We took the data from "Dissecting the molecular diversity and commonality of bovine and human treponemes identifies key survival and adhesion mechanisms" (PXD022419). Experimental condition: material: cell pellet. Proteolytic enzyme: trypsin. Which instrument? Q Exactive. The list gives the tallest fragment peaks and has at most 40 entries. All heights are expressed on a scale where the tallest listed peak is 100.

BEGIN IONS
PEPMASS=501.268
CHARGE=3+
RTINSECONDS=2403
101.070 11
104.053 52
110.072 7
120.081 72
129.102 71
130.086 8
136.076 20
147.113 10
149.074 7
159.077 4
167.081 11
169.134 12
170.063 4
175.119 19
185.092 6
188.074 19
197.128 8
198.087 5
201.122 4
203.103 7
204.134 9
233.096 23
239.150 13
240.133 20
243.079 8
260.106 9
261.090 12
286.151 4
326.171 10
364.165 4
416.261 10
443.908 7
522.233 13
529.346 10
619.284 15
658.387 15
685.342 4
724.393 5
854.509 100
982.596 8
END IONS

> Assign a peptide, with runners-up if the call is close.
MEMQKPVEIIQR, probability 99%

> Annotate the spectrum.
mz,ion
175.119,y1
416.261,y3
529.346,y4
658.387,y5
854.509,y7
982.596,y8
261.090,b2
286.151,y2-NH3
243.079,b2-H2O
364.165,b6-H2O^2+
233.096,a2
169.134,internal PV-CO
197.128,internal PV
260.106,internal MQ
326.171,internal PVE
101.070,immonium Q
104.053,immonium M

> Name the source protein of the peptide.
AAA family ATPase (FUT82_11425, A0A0B7GT59, Treponema phagedenis), residues 1 to 12.

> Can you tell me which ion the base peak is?
Peak m/z 854.509 -> y7: the last 7 residues (PVEIIQR), charge 1+.

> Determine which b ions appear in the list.
b2.

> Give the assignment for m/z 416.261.
The identity of the m/z 416.261 peak is y3: the last 3 residues (IQR), charge 1+.